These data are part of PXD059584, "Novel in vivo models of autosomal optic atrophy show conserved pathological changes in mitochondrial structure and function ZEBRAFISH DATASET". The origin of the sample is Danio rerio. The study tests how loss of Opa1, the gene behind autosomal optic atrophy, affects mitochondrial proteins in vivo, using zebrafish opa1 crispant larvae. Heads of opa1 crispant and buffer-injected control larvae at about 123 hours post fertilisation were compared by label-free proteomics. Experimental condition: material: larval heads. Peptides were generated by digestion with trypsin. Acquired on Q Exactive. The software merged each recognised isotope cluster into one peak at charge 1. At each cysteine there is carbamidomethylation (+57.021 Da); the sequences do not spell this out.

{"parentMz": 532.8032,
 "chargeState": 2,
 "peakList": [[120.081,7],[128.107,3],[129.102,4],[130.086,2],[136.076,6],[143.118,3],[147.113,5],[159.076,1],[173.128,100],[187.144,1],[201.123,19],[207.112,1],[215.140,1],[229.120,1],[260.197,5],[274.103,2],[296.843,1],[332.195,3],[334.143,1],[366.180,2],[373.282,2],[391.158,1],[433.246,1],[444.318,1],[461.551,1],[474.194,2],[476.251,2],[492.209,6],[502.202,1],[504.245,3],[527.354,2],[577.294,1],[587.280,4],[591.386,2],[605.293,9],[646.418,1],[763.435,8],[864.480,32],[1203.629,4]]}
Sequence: SITGDFALIK 99%
Mods: none
Calculated mass: 1063.5914 Da
Cleavages seen: 7 of 9
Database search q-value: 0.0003
Source protein: Succinyl-CoA:3-ketoacid-coenzyme A transferase (oxct1a, Q6AZB2)
Position in protein: 209-218
Species: Danio rerio
Observed mass: 1063.592 Da
Peak labels: imm F at 120.081 | y1-H2O at 129.102 | y1-NH3 at 130.086 | y1 at 147.113 | internal TG at 159.076 | a2 at 173.128 | internal IT-CO at 187.144 | b2 at 201.123 | internal IT at 215.140 | y2 at 260.197 | internal TGD at 274.103 | internal FAL at 332.195 | y3 at 373.282 | internal GDFA at 391.158 | y4 at 444.318 | y5 at 591.386 | y7 at 763.435 | y8 at 864.480